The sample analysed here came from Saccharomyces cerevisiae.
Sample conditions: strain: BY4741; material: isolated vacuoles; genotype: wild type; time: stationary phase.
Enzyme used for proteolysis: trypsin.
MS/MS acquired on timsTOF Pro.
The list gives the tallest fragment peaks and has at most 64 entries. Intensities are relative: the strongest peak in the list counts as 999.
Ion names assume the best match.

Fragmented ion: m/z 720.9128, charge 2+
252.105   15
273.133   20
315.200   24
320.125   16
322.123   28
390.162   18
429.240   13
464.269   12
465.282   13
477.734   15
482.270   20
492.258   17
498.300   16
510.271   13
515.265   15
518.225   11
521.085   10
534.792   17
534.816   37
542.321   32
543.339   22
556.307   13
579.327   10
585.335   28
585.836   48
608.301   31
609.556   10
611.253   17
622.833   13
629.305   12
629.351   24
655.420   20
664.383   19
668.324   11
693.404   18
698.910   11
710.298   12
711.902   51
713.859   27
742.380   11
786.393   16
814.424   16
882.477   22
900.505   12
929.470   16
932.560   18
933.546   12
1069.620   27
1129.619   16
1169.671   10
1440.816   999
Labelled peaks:
- y(3), 315.200
- y(4), 429.240
- a(5), 482.270
- b(5)-H2O, 492.258
- b(5), 510.271
- y(9)++, 534.816
- y(5), 542.321
- y(10)++, 585.335
- y(6), 655.420
- precursor-H2O++, 711.902
- y(10), 1169.671
- precursor, 1440.816
Proposed sequence: GTLTHYLILNPAK
Assignment confidence: probable, 90%
Formula: C67H109N17O18
Backbone bonds with an ion: 7 of 12
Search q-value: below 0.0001
Source protein: Protein YIM1 (YIM1, P28625)
Position in protein: 107-119
Measured neutral mass: 1439.811 Da
Order taken from the database: G1-L3, Y6-L7, P11-K13